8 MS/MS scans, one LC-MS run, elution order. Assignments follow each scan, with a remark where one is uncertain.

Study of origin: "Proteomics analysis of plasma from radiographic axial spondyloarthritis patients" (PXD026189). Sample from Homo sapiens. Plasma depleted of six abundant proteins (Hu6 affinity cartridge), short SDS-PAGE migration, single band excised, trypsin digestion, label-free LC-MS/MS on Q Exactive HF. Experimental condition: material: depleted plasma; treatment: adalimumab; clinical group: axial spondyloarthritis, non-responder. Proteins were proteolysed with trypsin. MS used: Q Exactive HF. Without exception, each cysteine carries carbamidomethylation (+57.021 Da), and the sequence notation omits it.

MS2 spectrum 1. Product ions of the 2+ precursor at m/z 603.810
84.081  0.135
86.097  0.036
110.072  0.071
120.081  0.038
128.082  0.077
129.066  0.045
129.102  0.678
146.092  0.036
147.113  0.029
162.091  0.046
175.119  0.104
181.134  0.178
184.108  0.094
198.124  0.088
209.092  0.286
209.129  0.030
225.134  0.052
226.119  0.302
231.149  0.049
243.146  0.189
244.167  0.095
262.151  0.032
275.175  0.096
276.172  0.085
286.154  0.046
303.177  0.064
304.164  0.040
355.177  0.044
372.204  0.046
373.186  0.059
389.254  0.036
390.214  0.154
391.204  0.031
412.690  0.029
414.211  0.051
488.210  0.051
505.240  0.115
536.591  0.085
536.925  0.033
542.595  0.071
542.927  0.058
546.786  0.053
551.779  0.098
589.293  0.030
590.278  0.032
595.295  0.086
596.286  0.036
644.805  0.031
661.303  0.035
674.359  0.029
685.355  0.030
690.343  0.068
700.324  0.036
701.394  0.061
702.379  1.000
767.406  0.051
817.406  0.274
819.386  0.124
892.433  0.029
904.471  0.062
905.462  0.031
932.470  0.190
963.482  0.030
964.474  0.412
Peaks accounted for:
702.379 y6
964.474 y8
226.119 b2-NH3
817.406 y7
243.146 b2
390.214 b3
84.081 K-NH3 immonium
505.240 b4
175.119 y1
595.295 precursor-NH3^2
276.172 KF internal
373.186 b3-NH3
546.786 y9^2
225.134 b2-H2O
488.210 b4-NH3
372.204 b3-H2O
286.154 y2-H2O
304.164 y2
120.081 F immonium
86.097 L/I immonium
685.355 y6-NH3
Likeliest peptide: NKFDPSLTQ[+0.9840]R - 0.70
Observed mass: 1205.605 Da

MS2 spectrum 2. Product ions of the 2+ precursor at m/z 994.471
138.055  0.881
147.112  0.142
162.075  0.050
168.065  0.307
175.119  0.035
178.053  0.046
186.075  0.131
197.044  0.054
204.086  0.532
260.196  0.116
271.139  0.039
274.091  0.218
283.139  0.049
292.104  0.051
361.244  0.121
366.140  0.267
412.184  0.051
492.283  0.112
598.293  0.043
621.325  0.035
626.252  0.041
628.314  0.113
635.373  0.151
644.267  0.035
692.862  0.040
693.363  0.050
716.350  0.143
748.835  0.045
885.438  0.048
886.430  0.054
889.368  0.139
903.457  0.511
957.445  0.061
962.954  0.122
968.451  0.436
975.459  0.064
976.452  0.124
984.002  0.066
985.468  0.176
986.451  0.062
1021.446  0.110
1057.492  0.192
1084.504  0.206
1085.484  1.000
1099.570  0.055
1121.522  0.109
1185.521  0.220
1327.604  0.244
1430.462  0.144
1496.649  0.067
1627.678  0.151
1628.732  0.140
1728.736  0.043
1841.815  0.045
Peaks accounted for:
1085.484 b10
903.457 y8
1057.492 a10
985.468 precursor-H2O^2
1627.678 b15
147.112 y1
889.368 b8
361.244 y3
260.196 y2
492.283 y4
1496.649 b14
1099.570 y10
886.430 y8-NH3
412.184 PGQQ[+0.9840] internal
693.363 y12^2 iso1
283.139 PGQ internal
885.438 y8-H2O
1841.815 b17
748.835 b14^2
1728.736 b16
692.862 y12^2
621.325 y5
644.267 PGQQ[+0.9840]MT internal
Likeliest peptide: SGQSEDRQ[+0.9840]PVPGQQ[+0.9840]MTLK - 0.60; else SGQSEDRQ[+0.9840]PVPGQ[+0.9840]QMTLK - 0.15; else SGQ[+0.9840]SEDRQPVPGQQ[+0.9840]MTLK - 0.10
These differ only in where the modification sits.
Protein match: Complement C3 (C3, P01024)
Observed mass: 1986.927 Da

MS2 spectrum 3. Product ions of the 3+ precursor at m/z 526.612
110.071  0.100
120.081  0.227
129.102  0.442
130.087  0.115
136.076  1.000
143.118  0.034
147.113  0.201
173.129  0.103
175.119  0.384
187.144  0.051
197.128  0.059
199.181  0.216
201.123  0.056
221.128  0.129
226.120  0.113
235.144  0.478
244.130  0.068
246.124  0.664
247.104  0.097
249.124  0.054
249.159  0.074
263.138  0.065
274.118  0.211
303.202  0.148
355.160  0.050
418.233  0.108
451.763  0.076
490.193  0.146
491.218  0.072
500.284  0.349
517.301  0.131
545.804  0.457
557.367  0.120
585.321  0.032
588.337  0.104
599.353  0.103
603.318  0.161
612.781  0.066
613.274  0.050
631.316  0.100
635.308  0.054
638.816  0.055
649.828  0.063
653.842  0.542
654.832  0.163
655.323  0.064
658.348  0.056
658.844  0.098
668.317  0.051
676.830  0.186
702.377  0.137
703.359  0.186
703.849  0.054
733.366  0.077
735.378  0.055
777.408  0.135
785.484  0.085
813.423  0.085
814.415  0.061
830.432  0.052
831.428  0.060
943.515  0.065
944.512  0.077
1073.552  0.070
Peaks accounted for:
136.076 Y immonium
235.144 a2
129.102 y1-H2O
147.113 y1
303.202 y3
702.377 y7
517.301 y5
130.087 y1-NH3
418.233 y4
588.337 y6
944.512 y9
1073.552 y10
263.138 b2
649.828 y12-NH3^2
831.428 y8
658.348 y12^2
Likeliest peptide: YVNKEIQ[+0.9840]NAVN[+0.9840]GVK - 0.55; else YVN[+0.9840]KEIQNAVN[+0.9840]GVK - 0.25; else YVNKEIQN[+0.9840]AVN[+0.9840]GVK - 0.15
These differ only in where the modification sits.
Protein match: Clusterin (CLU, P10909)
Observed mass: 1576.814 Da

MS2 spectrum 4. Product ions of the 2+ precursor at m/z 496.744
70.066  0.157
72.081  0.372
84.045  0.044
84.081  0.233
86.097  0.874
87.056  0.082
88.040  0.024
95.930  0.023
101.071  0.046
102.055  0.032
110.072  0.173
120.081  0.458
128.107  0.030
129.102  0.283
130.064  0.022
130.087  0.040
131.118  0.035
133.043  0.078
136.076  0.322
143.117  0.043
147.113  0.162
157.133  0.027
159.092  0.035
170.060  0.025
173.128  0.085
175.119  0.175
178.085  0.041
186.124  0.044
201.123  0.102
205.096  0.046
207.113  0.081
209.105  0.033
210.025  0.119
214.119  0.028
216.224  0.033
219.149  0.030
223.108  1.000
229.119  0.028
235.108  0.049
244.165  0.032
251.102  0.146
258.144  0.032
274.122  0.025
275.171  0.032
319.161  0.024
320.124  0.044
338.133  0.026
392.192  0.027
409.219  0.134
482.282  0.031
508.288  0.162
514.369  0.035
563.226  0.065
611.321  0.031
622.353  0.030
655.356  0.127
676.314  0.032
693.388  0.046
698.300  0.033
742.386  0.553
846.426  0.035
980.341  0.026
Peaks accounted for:
223.108 a2
742.386 y6
120.081 F immonium
72.081 V immonium
136.076 Y immonium
175.119 y1
508.288 y4
251.102 b2
409.219 y3
655.356 y5
207.113 SF-CO internal
235.108 SF internal
320.124 b3-H2O
392.192 y3-NH3
338.133 b3
Likeliest peptide: SYSFVFSR - 0.99
Mods: none
Backbone bonds with an ion: 5 of 7
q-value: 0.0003
Protein match: Retinol-binding protein 4 (RBP4, P02753)
Observed mass: 991.473 Da
Peptide ends: one end was not made by the enzyme

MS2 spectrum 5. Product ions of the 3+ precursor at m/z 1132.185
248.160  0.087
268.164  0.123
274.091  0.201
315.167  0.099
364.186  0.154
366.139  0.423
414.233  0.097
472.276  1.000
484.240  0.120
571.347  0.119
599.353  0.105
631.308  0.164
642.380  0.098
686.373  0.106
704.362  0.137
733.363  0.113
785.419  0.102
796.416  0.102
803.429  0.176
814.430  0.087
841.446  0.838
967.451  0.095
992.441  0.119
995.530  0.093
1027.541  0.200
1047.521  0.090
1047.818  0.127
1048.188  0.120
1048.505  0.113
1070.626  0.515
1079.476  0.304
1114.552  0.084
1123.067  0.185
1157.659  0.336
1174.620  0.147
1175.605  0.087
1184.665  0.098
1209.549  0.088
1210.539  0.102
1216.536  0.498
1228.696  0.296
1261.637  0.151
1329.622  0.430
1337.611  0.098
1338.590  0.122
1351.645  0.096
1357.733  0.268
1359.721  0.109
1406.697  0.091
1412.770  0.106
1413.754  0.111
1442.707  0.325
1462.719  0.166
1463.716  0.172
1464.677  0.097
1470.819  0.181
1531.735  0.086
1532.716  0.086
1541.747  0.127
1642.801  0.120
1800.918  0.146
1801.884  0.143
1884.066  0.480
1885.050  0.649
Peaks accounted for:
841.446 y7
1027.541 y9
1463.716 y14 iso1
1462.719 y14
631.308 y5
364.186 y6-NH3^2
1261.637 y11
1174.620 y10
1338.590 b12
484.240 y4
1210.539 b11
967.451 b9
1532.716 y29^2
Likeliest peptide: DLTSLGHNEN[+0.9840]QQGSFSSQGGSSFSVPIFYSSK selected as M+1 - 0.40; else DLTSLGHNENQQ[+0.9840]GSFSSQ[+0.9840]GGSSFSVPIFYSSK - 0.20; else DLTSLGHNENQQGSFSSQ[+0.9840]GGSSFSVPIFYSSK selected as M+1 - 0.10; else DLTSLGHNENQ[+0.9840]QGSFSSQ[+0.9840]GGSSFSVPIFYSSK - 0.10
Observed mass: 3393.533 Da (M+1 peak)

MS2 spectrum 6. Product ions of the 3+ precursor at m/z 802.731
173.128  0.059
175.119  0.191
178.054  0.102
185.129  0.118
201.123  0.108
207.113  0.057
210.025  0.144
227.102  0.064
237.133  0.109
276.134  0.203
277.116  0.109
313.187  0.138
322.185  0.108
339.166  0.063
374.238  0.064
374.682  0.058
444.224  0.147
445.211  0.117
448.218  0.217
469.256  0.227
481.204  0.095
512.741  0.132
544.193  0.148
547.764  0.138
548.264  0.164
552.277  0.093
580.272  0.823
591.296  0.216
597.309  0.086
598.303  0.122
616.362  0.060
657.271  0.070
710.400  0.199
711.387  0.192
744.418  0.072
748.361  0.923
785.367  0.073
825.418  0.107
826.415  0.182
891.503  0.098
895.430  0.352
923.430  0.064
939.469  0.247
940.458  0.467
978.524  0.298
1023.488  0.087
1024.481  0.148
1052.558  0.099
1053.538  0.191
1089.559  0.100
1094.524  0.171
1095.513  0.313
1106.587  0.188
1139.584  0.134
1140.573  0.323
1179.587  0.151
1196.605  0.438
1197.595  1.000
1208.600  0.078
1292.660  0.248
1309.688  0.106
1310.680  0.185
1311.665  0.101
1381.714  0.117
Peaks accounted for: none
Likeliest peptide: no confident match
Observed mass: 2405.171 Da

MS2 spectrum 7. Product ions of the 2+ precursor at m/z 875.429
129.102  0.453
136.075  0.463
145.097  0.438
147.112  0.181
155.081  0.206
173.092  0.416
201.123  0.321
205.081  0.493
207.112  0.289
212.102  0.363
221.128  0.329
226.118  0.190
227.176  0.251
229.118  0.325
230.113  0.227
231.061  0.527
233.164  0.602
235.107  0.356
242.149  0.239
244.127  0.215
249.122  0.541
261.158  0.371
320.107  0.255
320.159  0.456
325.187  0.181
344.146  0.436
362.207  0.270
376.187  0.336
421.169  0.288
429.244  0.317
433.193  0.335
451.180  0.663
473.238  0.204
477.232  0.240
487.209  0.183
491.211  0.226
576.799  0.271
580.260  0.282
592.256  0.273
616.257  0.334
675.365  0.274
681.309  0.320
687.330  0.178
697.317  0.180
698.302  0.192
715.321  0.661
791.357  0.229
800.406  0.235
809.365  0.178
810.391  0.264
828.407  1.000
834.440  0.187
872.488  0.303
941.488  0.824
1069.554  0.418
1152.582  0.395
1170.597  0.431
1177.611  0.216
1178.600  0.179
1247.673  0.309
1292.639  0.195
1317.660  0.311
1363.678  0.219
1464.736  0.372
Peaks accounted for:
828.407 b7
941.488 b8
715.321 b6
205.081 y2
344.146 LDD internal
1170.597 b10
1069.554 b9
1152.582 b10-H2O
376.187 FLD internal
433.193 y4
616.257 b5
681.309 y6
1317.660 b11
580.260 y5
576.799 b10-H2O^2
362.207 TFL internal
810.391 b7-H2O
320.107 y3
477.232 TFLD internal
791.357 y7-H2O
491.211 FLDD internal
244.127 b2
698.302 b6-NH3
226.118 b2-H2O
487.209 b4
697.317 b6-H2O
809.365 y7
687.330 a6
Likeliest peptide: DKDQEVLLQTFLDDA - 0.99
Mods: none
Backbone bonds with an ion: 11 of 14
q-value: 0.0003
Protein match: Apolipoprotein B-100 (APOB, P04114)
Observed mass: 1748.843 Da
Peptide ends: one end was not made by the enzyme

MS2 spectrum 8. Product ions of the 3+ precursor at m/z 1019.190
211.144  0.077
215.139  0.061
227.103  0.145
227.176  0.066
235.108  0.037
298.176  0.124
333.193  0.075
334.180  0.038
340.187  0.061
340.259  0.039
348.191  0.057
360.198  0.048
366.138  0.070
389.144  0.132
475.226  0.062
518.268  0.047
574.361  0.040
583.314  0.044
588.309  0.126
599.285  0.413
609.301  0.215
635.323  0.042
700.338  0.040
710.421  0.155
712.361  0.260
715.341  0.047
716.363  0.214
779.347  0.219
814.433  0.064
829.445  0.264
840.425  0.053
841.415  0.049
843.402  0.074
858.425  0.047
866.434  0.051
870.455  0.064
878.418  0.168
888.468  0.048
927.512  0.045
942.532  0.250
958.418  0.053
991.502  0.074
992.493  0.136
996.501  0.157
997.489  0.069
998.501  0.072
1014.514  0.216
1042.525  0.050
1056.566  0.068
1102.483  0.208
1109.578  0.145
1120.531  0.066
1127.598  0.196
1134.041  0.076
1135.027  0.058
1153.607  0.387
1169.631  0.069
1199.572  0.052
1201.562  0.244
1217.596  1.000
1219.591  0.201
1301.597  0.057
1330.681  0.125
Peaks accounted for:
1217.596 y10
599.285 b6-H2O
712.361 PLSWDI internal
779.347 y6
1014.514 b10
609.301 y10^2
1127.598 b11
878.418 y7
996.501 b10-H2O
1109.578 b11-H2O
227.103 PE internal
389.144 SWD internal
1330.681 y11
298.176 PLS internal
211.144 LP internal
333.193 y2
991.502 y8
997.489 b10-NH3
1120.531 y9
340.187 IPE internal
840.425 b8-H2O
1199.572 y10-H2O
841.415 b8-NH3
518.268 y4
858.425 b8
Likeliest peptide: SLSSQNQLGVLPLSWDIPELVNM[+15.9949]GQWK - 0.90
Mods: oxidation on M23
Backbone bonds with an ion: 11 of 26
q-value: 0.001
Protein match: Complement C3 (C3, P01024)
Observed mass: 3054.548 Da
Peptide ends: one end was not made by the enzyme